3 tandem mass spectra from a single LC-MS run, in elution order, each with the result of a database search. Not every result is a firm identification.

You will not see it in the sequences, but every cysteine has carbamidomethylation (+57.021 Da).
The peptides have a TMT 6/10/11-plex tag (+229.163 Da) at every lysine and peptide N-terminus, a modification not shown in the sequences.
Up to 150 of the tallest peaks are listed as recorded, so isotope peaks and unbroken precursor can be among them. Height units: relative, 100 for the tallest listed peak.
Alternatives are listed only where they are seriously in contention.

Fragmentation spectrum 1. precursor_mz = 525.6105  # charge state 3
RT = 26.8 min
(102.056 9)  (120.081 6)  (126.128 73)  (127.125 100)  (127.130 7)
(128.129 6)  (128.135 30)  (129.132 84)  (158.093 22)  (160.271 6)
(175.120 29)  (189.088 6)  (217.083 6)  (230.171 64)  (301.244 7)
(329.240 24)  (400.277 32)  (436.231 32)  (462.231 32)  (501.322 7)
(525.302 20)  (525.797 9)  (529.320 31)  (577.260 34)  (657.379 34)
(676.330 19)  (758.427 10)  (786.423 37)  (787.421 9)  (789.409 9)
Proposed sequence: VAEQELVDASER [confident]
Molecular formula: C63[13C]4H112N17[15N]O25 | Theoretical neutral mass: 1573.8151 Da | Backbone bonds with an ion: 9 of 11
Explained peaks:
E immonium 102.06
reporter 126.13
reporter 127.13
reporter 127.13
reporter 128.13
reporter 128.14
reporter 129.13
y1-NH3 158.09
y1 175.12
internal SE-CO 189.09
internal SE 217.08
intact tag 230.17
a1 301.24
b1 329.24
b2 400.28
y4 462.23
a3 501.32
b3 529.32
y5 577.26
b4 657.38
y6 676.33
a5 758.43
b5 786.42
b5 M+1 787.42
y7 789.41

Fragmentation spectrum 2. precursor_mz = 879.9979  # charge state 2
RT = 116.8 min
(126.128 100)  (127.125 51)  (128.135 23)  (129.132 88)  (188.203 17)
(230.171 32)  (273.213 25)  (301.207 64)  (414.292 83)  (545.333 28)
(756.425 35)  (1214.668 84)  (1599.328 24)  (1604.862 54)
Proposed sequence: ALMPNVPFQMLLR [probable]
Molecular formula: C78[13C]4H136N19[15N]O18S2 | Theoretical neutral mass: 1757.9887 Da | Backbone bonds with an ion: 4 of 12 | Species: Danio rerio
Explained peaks:
reporter 126.13
reporter 127.13
reporter 128.14
reporter 129.13
intact tag 230.17
a1 273.21
b1 301.21
b2 414.29
b3 545.33
b5 756.43
y10 1214.67

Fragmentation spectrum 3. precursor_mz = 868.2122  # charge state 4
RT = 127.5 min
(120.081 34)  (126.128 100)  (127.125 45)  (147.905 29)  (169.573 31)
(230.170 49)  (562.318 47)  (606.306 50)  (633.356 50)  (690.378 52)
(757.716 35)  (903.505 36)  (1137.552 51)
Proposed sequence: FGQAGFNADVQEAWQKFLAVVVSALCR [possible]
Explained peaks:
F immonium 120.08
reporter 126.13
reporter 127.13
intact tag 230.17
b3 562.32
y5 606.31
b4 633.36
b5 690.38
y8 903.51
b9 1137.55

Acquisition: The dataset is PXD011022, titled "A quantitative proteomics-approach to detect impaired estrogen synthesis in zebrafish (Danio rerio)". Sampled organism(s): Danio rerio. Zebrafish were exposed for 21 days to the aromatase inhibitor fadrozole at 0, 0.1, 1 and 10 µg/L in a fish short-term reproduction assay to link aromatase inhibition with reproductive effects. Liver and gonad proteomes of each sex were quantified by TMT-6plex, with the dose groups and replicates pooled into one multiplexed run per tissue. Recorded for this sample: material: testis; time: 21 days exposure. Proteolysis: trypsin. MS used: Q Exactive.